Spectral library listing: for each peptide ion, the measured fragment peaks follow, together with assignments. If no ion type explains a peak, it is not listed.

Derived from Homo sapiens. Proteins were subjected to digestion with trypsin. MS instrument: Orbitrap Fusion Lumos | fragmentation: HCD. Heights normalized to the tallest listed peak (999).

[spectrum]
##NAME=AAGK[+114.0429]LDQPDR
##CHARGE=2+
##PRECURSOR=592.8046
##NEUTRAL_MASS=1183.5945
115.086,100 "a2"
143.081,111 "b2"
175.118,197 "y1"
300.166,103 "int. GK[+114.0429]"
387.198,558 "y3"
442.240,169 "b4"
493.257,157 "y7++"
515.257,480 "y4"
521.767,285 "y8++"
557.283,134 "y9++"
630.284,566 "y5"
743.369,999 "y6"
1042.532,319 "y8"
How sure: very high

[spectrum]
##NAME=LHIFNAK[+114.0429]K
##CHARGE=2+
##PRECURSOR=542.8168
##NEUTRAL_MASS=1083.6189
110.071,151 "Imm-H"
129.102,161 "y1-H2O"
147.113,72 "y1"
223.155,316 "a2"
251.150,999 "b2"
364.236,195 "b3"
389.253,121 "y2"
460.285,159 "y3"
486.275,428 "y7++"
721.401,510 "y5"
834.483,758 "y6"
How sure: very high

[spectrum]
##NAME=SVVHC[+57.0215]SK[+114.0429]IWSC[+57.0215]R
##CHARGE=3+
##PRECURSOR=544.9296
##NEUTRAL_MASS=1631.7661
159.092,67 "Imm-W"
159.113,333 "a2"
175.119,54 "y1"
187.108,144 "b2"
237.135,77 "int. VH"
296.121,49 "y4-NH3++"
298.098,32 "int. HC[+57.0215]"
335.149,55 "y2"
422.182,409 "y3"
423.238,68 "b4"
447.717,54 "b7-H2O++"
456.723,54 "b7++"
583.265,54 "b5"
591.234,37 "y4-NH3"
608.260,999 "y4"
670.302,67 "b6"
674.306,175 "y9++"
721.344,341 "y5"
723.840,153 "y10++"
894.423,56 "b7-H2O"
912.432,108 "b7"
1025.512,60 "b8"
1050.515,39 "y7"
1210.537,135 "y8"
How sure: very high